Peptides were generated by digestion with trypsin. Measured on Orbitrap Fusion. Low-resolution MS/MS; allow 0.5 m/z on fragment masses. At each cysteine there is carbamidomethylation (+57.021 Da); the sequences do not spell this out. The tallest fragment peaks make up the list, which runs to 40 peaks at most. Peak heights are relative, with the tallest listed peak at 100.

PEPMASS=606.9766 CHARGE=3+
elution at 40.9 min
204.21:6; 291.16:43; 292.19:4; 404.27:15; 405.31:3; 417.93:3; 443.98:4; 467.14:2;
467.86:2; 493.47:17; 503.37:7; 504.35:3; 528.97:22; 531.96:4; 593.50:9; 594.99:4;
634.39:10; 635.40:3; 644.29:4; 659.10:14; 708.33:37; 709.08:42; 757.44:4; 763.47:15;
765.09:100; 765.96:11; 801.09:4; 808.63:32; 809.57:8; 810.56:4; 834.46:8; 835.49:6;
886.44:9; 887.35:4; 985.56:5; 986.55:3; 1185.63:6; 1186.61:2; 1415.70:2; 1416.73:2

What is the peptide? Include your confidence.
VTNDDVIEVAEMVLSGK
Match confidence: 0.99

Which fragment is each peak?
204.21 = y2, 291.16 = y3, 404.27 = y4, 405.31 = y4 iso1, 417.93 = y8²⁺, 443.98 = b8²⁺, 493.47 = b9²⁺, 503.37 = y5, 504.35 = y5 iso1, 528.97 = b10²⁺, 531.96 = y10²⁺, 593.50 = b11²⁺, 634.39 = y6, 635.40 = y6 iso1, 644.29 = b6, 659.10 = b12²⁺, 708.33 = b13²⁺, 757.44 = b7, 763.47 = y7, 765.09 = b14²⁺, 801.09 = y15-H2O²⁺, 808.63 = b15²⁺, 834.46 = y8, 886.44 = b8, 887.35 = b8 iso1, 985.56 = b9, 986.55 = b9 iso1, 1185.63 = b11, 1186.61 = b11 iso1, 1415.70 = b13, 1416.73 = b13 iso1

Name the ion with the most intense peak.
The ion b14²⁺ gives the peak at m/z 765.09; it corresponds to the first 14 residues (VTNDDVIEVAEMVL), charge 2+.

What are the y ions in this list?
y2, y3, y4, y5, y6, y7, y8 and y10.